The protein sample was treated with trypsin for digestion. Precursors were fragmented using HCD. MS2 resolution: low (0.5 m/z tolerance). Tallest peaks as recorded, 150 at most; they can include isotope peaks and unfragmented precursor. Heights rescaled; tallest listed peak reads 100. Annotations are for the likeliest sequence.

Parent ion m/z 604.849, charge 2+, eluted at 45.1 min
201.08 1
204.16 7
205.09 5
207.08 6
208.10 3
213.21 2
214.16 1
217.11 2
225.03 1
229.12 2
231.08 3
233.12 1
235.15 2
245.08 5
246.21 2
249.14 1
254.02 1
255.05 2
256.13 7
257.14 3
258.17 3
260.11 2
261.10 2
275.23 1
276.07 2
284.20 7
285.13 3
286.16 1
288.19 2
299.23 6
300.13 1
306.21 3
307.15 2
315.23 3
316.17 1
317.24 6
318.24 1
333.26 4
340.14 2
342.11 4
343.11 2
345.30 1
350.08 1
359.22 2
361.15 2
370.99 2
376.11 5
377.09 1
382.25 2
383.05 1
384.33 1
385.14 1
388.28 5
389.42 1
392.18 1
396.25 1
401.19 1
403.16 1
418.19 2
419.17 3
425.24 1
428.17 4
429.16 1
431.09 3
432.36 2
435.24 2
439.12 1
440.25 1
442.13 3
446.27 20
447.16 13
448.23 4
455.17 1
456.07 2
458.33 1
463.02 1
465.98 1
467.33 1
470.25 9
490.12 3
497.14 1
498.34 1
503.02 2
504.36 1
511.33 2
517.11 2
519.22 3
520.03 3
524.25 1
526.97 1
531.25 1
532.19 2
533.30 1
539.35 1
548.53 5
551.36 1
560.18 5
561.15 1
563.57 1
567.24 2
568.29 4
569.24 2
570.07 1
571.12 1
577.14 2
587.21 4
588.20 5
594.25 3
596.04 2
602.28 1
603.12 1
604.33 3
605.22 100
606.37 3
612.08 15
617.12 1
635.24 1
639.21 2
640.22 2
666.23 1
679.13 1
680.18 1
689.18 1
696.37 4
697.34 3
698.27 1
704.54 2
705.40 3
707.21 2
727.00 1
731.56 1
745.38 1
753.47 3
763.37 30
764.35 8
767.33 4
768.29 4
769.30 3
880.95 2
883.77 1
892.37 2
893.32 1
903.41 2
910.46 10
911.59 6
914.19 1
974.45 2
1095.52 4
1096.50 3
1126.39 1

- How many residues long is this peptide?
  11 residues in total.

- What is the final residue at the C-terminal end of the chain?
  Lysine, symbol K.

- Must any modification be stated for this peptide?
  No, none.

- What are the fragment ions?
  - y2 +GK, 204.16
- y3 +I, 317.24
- y4 +A, 388.28
- y5 +M, 519.22
- y7 +PF, 763.37
- y8 +F, 910.46
- y10 +GK, 1095.52
- y10++, 548.53
- b3 +IGK, 299.23
- b4 +F, 446.27
- y4 13C, 389.42
- y7 13C, 764.35
- y8 13C, 911.59
- y10 13C, 1096.50

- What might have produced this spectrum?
  IGKFPFMAIGK, high